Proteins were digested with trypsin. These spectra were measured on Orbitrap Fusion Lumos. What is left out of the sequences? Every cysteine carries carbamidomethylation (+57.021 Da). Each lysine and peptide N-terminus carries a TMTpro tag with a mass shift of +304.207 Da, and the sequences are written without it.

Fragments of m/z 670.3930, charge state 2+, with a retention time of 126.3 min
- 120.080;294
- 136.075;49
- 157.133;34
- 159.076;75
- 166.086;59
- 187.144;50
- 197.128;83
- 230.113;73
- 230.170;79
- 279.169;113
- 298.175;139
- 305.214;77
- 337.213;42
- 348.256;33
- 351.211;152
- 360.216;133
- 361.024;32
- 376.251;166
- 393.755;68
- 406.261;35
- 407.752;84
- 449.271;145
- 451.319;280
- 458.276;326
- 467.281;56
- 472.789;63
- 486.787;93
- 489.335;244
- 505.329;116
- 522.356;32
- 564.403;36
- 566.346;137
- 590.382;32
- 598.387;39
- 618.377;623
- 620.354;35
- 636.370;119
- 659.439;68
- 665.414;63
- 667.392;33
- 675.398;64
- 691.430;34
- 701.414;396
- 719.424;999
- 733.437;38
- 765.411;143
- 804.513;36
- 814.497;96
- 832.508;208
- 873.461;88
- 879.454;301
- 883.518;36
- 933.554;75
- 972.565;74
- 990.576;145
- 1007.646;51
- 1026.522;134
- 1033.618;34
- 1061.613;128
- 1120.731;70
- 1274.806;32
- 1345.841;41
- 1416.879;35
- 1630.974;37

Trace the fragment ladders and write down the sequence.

The precursor sits at m/z 670.3930 with charge 2+, so the neutral mass is 1338.771 Da.

b ions in order from the N-terminus, measured from a proton (1.007):
b1 376.251: +375.244 = A with the terminal +304.21
b2 489.335: +113.084 = L/I
b3 618.377: +129.042 = E
b4 719.424: +101.047 = T
b5 832.508: +113.084 = L/I
b6 933.554: +101.046 = T
b7 990.576: +57.022 = G
b8 1061.613: +71.037 = A
From the last b ion up to MH+ less water: 260.16 = a mass that would fit F + L/I

Sequence with mass gaps: ALETLTGA<260.16>. L is written for L/I.

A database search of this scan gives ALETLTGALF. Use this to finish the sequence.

The gap of 260.16 is LF, calculated 260.152.
Calculated mass 1338.772 Da; observed 1338.771 Da.

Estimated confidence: 99%
Ion assignments:
y1	166.086
y2	279.169
b1	376.251
b2	489.335
b3	618.377
b4	719.424
b5	832.508
b6	933.554
b7	990.576
b8	1061.613
b4-18	701.414
b5-18	814.497
b7-18	972.565
a1	348.256
a3	590.382
a4	691.430
a5	804.513
a8	1033.618
internal-TG	159.076
internal-TGA	230.113
immonium F	120.080
intact tag	305.214